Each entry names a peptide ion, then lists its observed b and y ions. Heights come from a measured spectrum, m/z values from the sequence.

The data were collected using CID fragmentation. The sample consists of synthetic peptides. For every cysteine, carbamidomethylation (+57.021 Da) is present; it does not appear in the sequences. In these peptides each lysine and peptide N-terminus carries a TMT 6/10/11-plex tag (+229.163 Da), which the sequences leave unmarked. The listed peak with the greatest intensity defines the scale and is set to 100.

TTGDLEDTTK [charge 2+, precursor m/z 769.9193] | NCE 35
m/z 331.218 ab 10 label b1
m/z 376.276 ab 16 label y1
m/z 432.266 ab 5 label b2
m/z 477.323 ab 10 label y2
m/z 489.287 ab 4 label b3
m/z 578.371 ab 99 label y3
m/z 604.314 ab 100 label b4
m/z 693.398 ab 27 label y4
m/z 717.398 ab 11 label b5
m/z 822.441 ab 12 label y5
m/z 846.441 ab 18 label b6
m/z 935.525 ab 70 label y6
m/z 961.468 ab 81 label b7
m/z 1050.552 ab 4 label y7
m/z 1062.515 ab 5 label b8
m/z 1107.573 ab 9 label y8
m/z 1163.563 ab 4 label b9
m/z 1208.621 ab 14 label y9

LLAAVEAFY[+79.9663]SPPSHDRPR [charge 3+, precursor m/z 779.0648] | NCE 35
m/z 272.172 ab 5 label y2
m/z 343.254 ab 16 label b1
m/z 428.273 ab 21 label y3
m/z 432.725 ab 16 label y7^2
m/z 456.338 ab 11 label b2
m/z 481.252 ab 100 label y8^2
m/z 524.768 ab 26 label y9^2
m/z 527.375 ab 16 label b3
m/z 598.413 ab 32 label b4
m/z 646.283 ab 11 label y10^2
m/z 680.359 ab 11 label y5
m/z 697.481 ab 21 label b5
m/z 719.817 ab 11 label y11^2
m/z 755.335 ab 16 label y12^2
m/z 767.391 ab 21 label y6
m/z 826.524 ab 32 label b6
m/z 864.443 ab 11 label y7
m/z 869.391 ab 16 label y14^2
m/z 897.561 ab 26 label b7
m/z 904.909 ab 11 label y15^2
m/z 954.461 ab 47 label b15^2
m/z 961.496 ab 74 label y8
m/z 996.970 ab 11 label y17^2
m/z 1032.511 ab 21 label b16^2
m/z 1044.629 ab 16 label b8
m/z 1081.038 ab 5 label b17^2
m/z 1287.659 ab 5 label b9
m/z 1374.691 ab 79 label b10

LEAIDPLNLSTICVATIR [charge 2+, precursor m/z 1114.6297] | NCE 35
m/z 343.254 ab 3 label b1
m/z 460.288 ab 1 label y4
m/z 472.297 ab 15 label b2
m/z 543.334 ab 14 label b3
m/z 656.418 ab 12 label b4
m/z 719.387 ab 4 label y6
m/z 771.445 ab 95 label b5
m/z 832.471 ab 2 label y7
m/z 933.519 ab 2 label y8
m/z 981.582 ab 3 label b7
m/z 1020.551 ab 7 label y9
m/z 1095.625 ab 3 label b8
m/z 1133.635 ab 5 label y10
m/z 1208.709 ab 4 label b9
m/z 1247.678 ab 4 label y11
m/z 1295.741 ab 1 label b10
m/z 1360.762 ab 2 label y12
m/z 1457.814 ab 100 label y13
m/z 1509.873 ab 2 label b12
m/z 1572.841 ab 18 label y14
m/z 1685.925 ab 6 label y15
m/z 1756.963 ab 5 label y16
m/z 1840.009 ab 1 label b15
m/z 1886.005 ab 4 label y17

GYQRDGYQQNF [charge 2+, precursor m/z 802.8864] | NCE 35
m/z 425.224 ab 11 label b5^2
m/z 599.296 ab 11 label b8^2
m/z 663.325 ab 33 label b9^2
m/z 699.310 ab 6 label y5
m/z 720.347 ab 100 label b10^2
m/z 756.331 ab 11 label y6
m/z 849.442 ab 39 label b5
m/z 1069.526 ab 6 label b7
m/z 1197.585 ab 6 label b8

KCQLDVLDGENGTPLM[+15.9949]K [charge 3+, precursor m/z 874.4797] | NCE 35
m/z 367.228 ab 8 label y4^2
m/z 374.233 ab 3 label b2^2
m/z 376.276 ab 14 label y1
m/z 438.262 ab 1 label b3^2
m/z 494.804 ab 1 label b4^2
m/z 503.284 ab 4 label y7^2
m/z 523.311 ab 5 label y2
m/z 552.318 ab 51 label b5^2
m/z 567.805 ab 3 label y8^2
m/z 587.428 ab 19 label b1
m/z 596.316 ab 1 label y9^2
m/z 601.852 ab 25 label b6^2
m/z 636.395 ab 3 label y3
m/z 653.829 ab 4 label y10^2
m/z 658.394 ab 19 label b7^2
m/z 710.371 ab 4 label y11^2
m/z 715.908 ab 100 label b8^2
m/z 733.448 ab 59 label y4
m/z 744.418 ab 15 label b9^2
m/z 747.459 ab 3 label b2
m/z 759.905 ab 5 label y12^2
m/z 808.940 ab 19 label b10^2
m/z 817.419 ab 16 label y13^2
m/z 834.496 ab 15 label y5
m/z 865.961 ab 35 label b11^2
m/z 891.517 ab 9 label y6
m/z 894.472 ab 5 label b12^2
m/z 944.996 ab 37 label b13^2
m/z 988.601 ab 5 label b4
m/z 993.522 ab 1 label b14^2
m/z 1005.560 ab 9 label y7
m/z 1018.005 ab 3 label y16^2
m/z 1050.064 ab 6 label b15^2
m/z 1103.628 ab 3 label b5
m/z 1123.582 ab 6 label b16^2
m/z 1134.603 ab 3 label y8
m/z 1191.624 ab 24 label y9
m/z 1202.697 ab 5 label b6
m/z 1306.651 ab 8 label y10
m/z 1315.781 ab 4 label b7
m/z 1419.735 ab 4 label y11
m/z 1430.808 ab 5 label b8
m/z 1518.803 ab 5 label y12
m/z 1616.872 ab 1 label b10
m/z 1888.984 ab 3 label b13

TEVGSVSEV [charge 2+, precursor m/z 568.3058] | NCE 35
m/z 247.129 ab 7 label y2
m/z 334.161 ab 32 label y3
m/z 433.229 ab 11 label y4
m/z 460.260 ab 18 label b2
m/z 520.261 ab 11 label y5
m/z 559.329 ab 64 label b3
m/z 577.283 ab 7 label y6
m/z 616.350 ab 4 label b4
m/z 676.351 ab 7 label y7
m/z 703.382 ab 21 label b5
m/z 802.451 ab 100 label b6
m/z 889.483 ab 29 label b7
m/z 1018.525 ab 14 label b8

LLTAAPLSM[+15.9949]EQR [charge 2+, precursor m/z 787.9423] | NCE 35
m/z 303.178 ab 33 label y2
m/z 343.254 ab 33 label b1
m/z 456.338 ab 50 label b2
m/z 557.386 ab 33 label b3
m/z 628.423 ab 50 label b4
m/z 699.460 ab 100 label b5
m/z 876.424 ab 50 label y7
m/z 947.461 ab 33 label y8
m/z 1018.499 ab 17 label y9
m/z 1119.546 ab 33 label y10
m/z 1232.630 ab 33 label y11

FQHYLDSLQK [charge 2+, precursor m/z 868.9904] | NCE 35
m/z 376.276 ab 22 label y1
m/z 377.239 ab 15 label b1
m/z 466.784 ab 2 label y6^2
m/z 504.334 ab 9 label y2
m/z 505.297 ab 31 label b2
m/z 560.785 ab 1 label b7^2
m/z 617.418 ab 9 label y3
m/z 642.356 ab 21 label b3
m/z 681.356 ab 3 label b9^2
m/z 704.450 ab 100 label y4
m/z 805.419 ab 35 label b4
m/z 819.477 ab 22 label y5
m/z 918.503 ab 14 label b5
m/z 932.561 ab 29 label y6
m/z 1033.530 ab 78 label b6
m/z 1095.625 ab 19 label y7
m/z 1120.562 ab 3 label b7
m/z 1232.684 ab 18 label y8
m/z 1233.646 ab 21 label b8
m/z 1360.742 ab 7 label y9
m/z 1361.705 ab 14 label b9

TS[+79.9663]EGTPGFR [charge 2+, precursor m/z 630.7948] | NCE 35
m/z 238.634 ab 1 label y4^2
m/z 322.187 ab 3 label y2
m/z 331.218 ab 5 label b1
m/z 379.209 ab 3 label y3
m/z 382.190 ab 5 label y7^2
m/z 476.262 ab 100 label y4
m/z 498.216 ab 12 label b2
m/z 577.309 ab 10 label y5
m/z 634.331 ab 8 label y6
m/z 684.280 ab 6 label b4
m/z 763.373 ab 46 label y7
m/z 785.328 ab 9 label b5
m/z 882.381 ab 1 label b6
m/z 930.372 ab 2 label y8
m/z 939.402 ab 3 label b7
m/z 1086.471 ab 6 label b8

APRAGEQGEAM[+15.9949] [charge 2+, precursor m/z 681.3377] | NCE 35
m/z 237.090 ab 5 label y2
m/z 301.207 ab 19 label b1
m/z 341.714 ab 2 label b5^2
m/z 366.133 ab 1 label y3
m/z 398.260 ab 4 label b2
m/z 406.235 ab 17 label b6^2
m/z 423.154 ab 5 label y4
m/z 470.264 ab 10 label b7^2
m/z 482.711 ab 2 label y9^2
m/z 498.775 ab 13 label b8^2
m/z 531.238 ab 6 label y10^2
m/z 551.213 ab 11 label y5
m/z 554.361 ab 12 label b3
m/z 563.296 ab 100 label b9^2
m/z 598.815 ab 81 label b10^2
m/z 625.398 ab 21 label b4
m/z 737.277 ab 3 label y7
m/z 808.314 ab 4 label y8
m/z 811.462 ab 17 label b6
m/z 939.521 ab 6 label b7
m/z 964.415 ab 1 label y9
m/z 996.542 ab 3 label b8
m/z 1061.468 ab 29 label y10
m/z 1125.585 ab 10 label b9
m/z 1196.622 ab 13 label b10

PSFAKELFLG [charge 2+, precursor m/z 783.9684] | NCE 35
m/z 414.255 ab 3 label b2
m/z 495.313 ab 7 label b5^2
m/z 559.834 ab 42 label b6^2
m/z 561.323 ab 8 label b3
m/z 616.376 ab 59 label b7^2
m/z 632.361 ab 3 label b4
m/z 689.910 ab 100 label b8^2
m/z 746.452 ab 69 label b9^2
m/z 935.576 ab 4 label y6
m/z 989.618 ab 1 label b5
m/z 1006.613 ab 4 label y7
m/z 1118.661 ab 1 label b6
m/z 1153.682 ab 2 label y8
m/z 1231.745 ab 1 label b7
m/z 1240.714 ab 1 label y9

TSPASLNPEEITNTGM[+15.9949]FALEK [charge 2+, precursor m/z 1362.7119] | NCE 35
m/z 418.250 ab 10 label b2
m/z 505.318 ab 12 label y2
m/z 586.340 ab 12 label b4
m/z 618.402 ab 14 label y3
m/z 673.372 ab 22 label b5
m/z 689.440 ab 13 label y4
m/z 786.456 ab 35 label b6
m/z 836.508 ab 14 label y5
m/z 900.499 ab 100 label b7
m/z 912.966 ab 3 label y14^2
m/z 983.543 ab 2 label y6
m/z 997.552 ab 4 label b8
m/z 1040.565 ab 13 label y7
m/z 1105.564 ab 2 label y18^2
m/z 1126.594 ab 27 label b9
m/z 1141.612 ab 10 label y8
m/z 1154.091 ab 9 label y19^2
m/z 1197.607 ab 6 label y20^2
m/z 1255.637 ab 57 label b10
m/z 1368.721 ab 13 label b11
m/z 1469.769 ab 24 label b12
m/z 1583.811 ab 18 label b13
m/z 1598.830 ab 10 label y12
m/z 1684.859 ab 12 label b14
m/z 1727.872 ab 2 label y13
m/z 1741.881 ab 4 label b15
m/z 1824.925 ab 37 label y14
m/z 1888.916 ab 2 label b16
m/z 1938.968 ab 14 label y15

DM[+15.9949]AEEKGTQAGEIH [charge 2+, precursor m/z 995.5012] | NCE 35
m/z 345.197 ab 9 label b1
m/z 455.225 ab 5 label y4
m/z 526.262 ab 5 label y5
m/z 563.270 ab 1 label b3
m/z 668.845 ab 1 label b8^2
m/z 692.312 ab 6 label b4
m/z 732.874 ab 7 label b9^2
m/z 755.368 ab 3 label y7
m/z 768.392 ab 9 label b10^2
m/z 796.903 ab 8 label b11^2
m/z 812.390 ab 8 label y8
m/z 821.355 ab 13 label b5
m/z 823.406 ab 9 label y13^2
m/z 861.424 ab 89 label b12^2
m/z 917.966 ab 100 label b13^2
m/z 1169.648 ab 13 label y9
m/z 1178.613 ab 5 label b6
m/z 1235.634 ab 2 label b7
m/z 1298.690 ab 8 label y10
m/z 1336.682 ab 3 label b8
m/z 1427.733 ab 4 label y11
m/z 1464.740 ab 4 label b9
m/z 1498.770 ab 2 label y12
m/z 1535.778 ab 5 label b10
m/z 1645.805 ab 5 label y13
m/z 1721.842 ab 5 label b12
m/z 1834.926 ab 6 label b13